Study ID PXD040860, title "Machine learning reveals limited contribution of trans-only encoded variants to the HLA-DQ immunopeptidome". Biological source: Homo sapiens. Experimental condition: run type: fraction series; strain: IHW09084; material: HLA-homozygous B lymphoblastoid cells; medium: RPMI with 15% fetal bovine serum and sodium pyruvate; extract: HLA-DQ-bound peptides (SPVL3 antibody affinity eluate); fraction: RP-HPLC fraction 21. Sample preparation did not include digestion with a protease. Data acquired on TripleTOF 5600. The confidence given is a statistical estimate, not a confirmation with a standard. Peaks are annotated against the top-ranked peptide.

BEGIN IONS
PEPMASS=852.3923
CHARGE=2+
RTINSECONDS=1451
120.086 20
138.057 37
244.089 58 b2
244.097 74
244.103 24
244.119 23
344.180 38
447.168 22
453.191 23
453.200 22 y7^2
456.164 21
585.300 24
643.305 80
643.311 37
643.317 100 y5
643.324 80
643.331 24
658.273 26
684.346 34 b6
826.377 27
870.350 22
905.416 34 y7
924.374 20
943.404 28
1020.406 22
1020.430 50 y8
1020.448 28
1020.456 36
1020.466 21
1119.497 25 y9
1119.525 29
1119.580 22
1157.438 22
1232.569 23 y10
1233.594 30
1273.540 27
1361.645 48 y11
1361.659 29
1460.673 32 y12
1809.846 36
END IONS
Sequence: DQVELVDFDPNQER - 99%
Chemical formula: C72H110N20O28 | Monoisotopic mass: 1702.7798 Da | Matched intensity: 31% | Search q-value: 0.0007 | From protein: DnaJ homolog subfamily A member 1 (DNAJA1, P31689) | Residues: 359-372 | Order not fixed by the main ion series: D1-Q2, F8-D9, P10-R14